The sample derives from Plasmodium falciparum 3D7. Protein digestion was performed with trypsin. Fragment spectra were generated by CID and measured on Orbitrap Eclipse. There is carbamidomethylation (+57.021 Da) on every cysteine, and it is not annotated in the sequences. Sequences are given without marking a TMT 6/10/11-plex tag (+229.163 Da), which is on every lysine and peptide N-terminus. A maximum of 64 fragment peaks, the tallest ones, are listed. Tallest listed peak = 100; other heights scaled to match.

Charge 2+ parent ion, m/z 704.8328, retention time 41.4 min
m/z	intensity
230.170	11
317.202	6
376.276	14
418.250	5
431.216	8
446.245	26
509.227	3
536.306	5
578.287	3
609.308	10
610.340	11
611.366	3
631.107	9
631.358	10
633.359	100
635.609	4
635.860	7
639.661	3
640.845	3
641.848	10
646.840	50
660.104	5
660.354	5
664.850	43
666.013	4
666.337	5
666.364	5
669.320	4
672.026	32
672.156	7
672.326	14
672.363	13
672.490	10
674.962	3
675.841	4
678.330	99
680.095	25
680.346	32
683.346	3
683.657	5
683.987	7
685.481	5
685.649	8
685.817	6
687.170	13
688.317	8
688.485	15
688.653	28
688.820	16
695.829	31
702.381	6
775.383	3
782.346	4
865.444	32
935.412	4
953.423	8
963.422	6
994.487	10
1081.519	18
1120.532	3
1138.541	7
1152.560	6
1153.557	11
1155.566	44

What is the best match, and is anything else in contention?
SEYS[Phospho]PCK
Certainty: very strong, 99%

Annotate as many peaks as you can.
y3 633.359, b4-H3PO4 678.330, y5-H3PO4 865.444, p-H2O^2+ 695.829, b2 446.245, y1 376.276, tag ion 230.170, b3 609.308, y6-H3PO4 994.487, b1 317.202, y4-H3PO4 702.381, y5 963.422, a2 418.250, y2 536.306, b6-H3PO4 935.412, y4-H2O 782.346, b5-H3PO4 775.383

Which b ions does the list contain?
b1, b2 and b3.

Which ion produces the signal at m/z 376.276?
The ion y1 gives the peak at m/z 376.276; it corresponds to the last residue (K), charge 1+.

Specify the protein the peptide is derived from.
Regulator of nonsense transcripts 1, putative (PF3D7_1005500, A0A143ZY29), residues 76 to 82.

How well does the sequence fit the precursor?
Calculated m/z: 704.8328; error: 0.0 ppm.